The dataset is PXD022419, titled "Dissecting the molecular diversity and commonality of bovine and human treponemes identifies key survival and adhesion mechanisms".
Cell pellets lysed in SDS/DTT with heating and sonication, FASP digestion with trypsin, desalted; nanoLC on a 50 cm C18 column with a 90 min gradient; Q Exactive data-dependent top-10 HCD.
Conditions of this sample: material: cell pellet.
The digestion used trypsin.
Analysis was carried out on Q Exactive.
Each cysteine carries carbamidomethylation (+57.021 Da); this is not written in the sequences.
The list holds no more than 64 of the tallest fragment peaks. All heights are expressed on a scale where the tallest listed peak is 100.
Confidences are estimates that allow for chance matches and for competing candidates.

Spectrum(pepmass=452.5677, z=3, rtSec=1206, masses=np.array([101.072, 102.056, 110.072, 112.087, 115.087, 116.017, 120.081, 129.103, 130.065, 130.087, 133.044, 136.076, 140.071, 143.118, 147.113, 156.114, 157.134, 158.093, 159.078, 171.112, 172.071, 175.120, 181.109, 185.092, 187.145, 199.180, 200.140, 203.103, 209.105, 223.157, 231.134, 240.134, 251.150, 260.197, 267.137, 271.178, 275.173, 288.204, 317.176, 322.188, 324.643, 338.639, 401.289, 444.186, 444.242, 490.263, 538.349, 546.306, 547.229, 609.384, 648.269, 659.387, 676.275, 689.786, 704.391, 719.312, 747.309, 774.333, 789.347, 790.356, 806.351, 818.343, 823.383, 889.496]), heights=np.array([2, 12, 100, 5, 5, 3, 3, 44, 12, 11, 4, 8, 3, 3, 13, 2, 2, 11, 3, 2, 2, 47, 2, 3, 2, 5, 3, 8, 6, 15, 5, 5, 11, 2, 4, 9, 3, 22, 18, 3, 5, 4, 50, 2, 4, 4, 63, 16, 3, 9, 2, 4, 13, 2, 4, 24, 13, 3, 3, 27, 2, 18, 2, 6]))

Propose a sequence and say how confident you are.
* TERECAAHIIR | high

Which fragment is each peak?
y1 = 175.120 | y2 = 288.204 | y3 = 401.289 | y4 = 538.349 | y5 = 609.384 | b5 = 676.275 | b5^2 = 338.639 | b6 = 747.309 | b7 = 818.343 | y1-NH3 = 158.093 | y2-NH3 = 271.178 | a2 = 203.103 | a6 = 719.312 | a7 = 790.356 | int AH-CO = 181.109 | int AH = 209.105 | int HI-CO = 223.157 | int HI = 251.150 | int AHI = 322.188 | imm E = 102.056 | imm H = 110.072 | imm R-NH3 = 112.087 | imm C(cam) = 133.044

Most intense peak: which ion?
At m/z 110.072: imm H, corresponding to the immonium ion of histidine.